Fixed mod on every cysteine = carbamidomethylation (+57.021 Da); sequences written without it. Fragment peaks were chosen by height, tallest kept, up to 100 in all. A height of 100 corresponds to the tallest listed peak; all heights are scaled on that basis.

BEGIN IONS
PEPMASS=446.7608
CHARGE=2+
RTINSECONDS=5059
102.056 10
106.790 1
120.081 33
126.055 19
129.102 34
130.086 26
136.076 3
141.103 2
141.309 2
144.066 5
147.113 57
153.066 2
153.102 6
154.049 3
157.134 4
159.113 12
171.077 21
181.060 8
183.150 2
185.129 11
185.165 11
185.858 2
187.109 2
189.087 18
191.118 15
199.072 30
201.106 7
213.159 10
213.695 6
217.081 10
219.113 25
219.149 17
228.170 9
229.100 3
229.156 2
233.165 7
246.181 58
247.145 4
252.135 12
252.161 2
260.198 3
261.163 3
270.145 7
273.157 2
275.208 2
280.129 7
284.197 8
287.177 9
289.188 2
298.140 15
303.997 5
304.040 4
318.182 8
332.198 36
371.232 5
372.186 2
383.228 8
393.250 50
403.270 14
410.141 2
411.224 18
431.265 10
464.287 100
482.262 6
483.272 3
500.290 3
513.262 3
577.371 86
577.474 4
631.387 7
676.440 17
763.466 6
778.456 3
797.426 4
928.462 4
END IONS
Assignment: ESVLAFVK [confident]
Modified residues: none | Formula: C42H69N9O12 | Theoretical neutral mass: 891.5066 Da | Intensity explained: 78% | Bond coverage: 7 of 7 | Organism: Helicobacter cinaedi | Order not shown by the fragments: none
Fragment assignments: {"a1": 102.056, "imm. F": 120.081, "y1-H2O": 129.102, "y1-NH3": 130.086, "y1": 147.113, "internal LA-CO": 157.134, "internal SV-CO": 159.113, "internal LA": 185.129, "internal VL-CO": 185.165, "internal SV": 187.109, "a2": 189.087, "internal AF-CO": 191.118, "b2-H2O": 199.072, "internal VL": 213.159, "b2": 217.081, "internal AF": 219.113, "internal FV-CO": 219.149, "y2-H2O": 228.170, "y2-NH3": 229.156, "y2": 246.181, "internal FV": 247.145, "internal VLA": 284.197, "y5(2+)": 289.188, "b3-H2O": 298.140, "internal AFV": 318.182, "internal LAF": 332.198, "internal SVLA": 371.232, "y3": 393.250, "b4-H2O": 411.224, "internal VLAF": 431.265, "y4": 464.287, "b5-H2O": 482.262, "y5": 577.371, "y6": 676.440, "y7": 763.466}

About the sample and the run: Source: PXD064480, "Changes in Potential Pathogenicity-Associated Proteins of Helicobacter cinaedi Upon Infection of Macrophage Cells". Sample species: Helicobacter cinaedi CCUG 18818 = ATCC BAA-847. Experimental condition: strain: ATCC BAA-847. Digestion was done with trypsin. The measurements were made on Q Exactive HF.